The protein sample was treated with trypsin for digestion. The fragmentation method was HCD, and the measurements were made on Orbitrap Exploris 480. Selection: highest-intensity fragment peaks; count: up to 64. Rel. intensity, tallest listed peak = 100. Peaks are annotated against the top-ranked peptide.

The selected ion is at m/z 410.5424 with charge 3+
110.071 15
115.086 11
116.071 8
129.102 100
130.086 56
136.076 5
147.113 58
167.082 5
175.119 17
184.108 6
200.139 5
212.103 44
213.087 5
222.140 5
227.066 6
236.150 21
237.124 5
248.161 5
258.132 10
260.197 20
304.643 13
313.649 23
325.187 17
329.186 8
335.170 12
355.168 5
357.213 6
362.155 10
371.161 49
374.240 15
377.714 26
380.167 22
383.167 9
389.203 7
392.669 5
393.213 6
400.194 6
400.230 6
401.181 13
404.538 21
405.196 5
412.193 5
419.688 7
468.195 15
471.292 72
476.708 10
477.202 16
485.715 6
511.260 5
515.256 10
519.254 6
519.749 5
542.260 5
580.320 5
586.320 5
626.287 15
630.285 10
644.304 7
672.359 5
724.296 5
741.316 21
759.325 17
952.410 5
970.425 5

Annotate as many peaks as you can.
y1 +K: 147.113
y2 +L: 260.197
y3 +N: 374.240
y4 +P: 471.292
y4^2: 236.150
y5 +D: 586.320
y8^3 +RKD: 329.186
b3 +EDR: 401.181
b5 +KD: 644.304
b6 +D: 759.325
b6^2: 380.167
b8 +PN: 970.425
b8^2: 485.715
b9^2 +L: 542.260
y1-18: 129.102
y1-17: 130.086
y3-17: 357.213
b2-18: 227.066
b3-18: 383.167
b4-18: 511.260
b5-18: 626.287
b5-18^2: 313.649
b6-18: 741.316
b6-18^2: 371.161
b7-18^2: 419.688
b8-18: 952.410
b8-18^2: 476.708
b8-17^2: 477.202
precursor-18^3: 404.538
int(PN-28): 184.108
int(PN): 212.103
int(DP): 213.087
int(PNL): 325.187
int(DRK): 400.230
int(DRKD): 515.256

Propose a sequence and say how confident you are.
EDRKDDPNLK
Assignment confidence: confident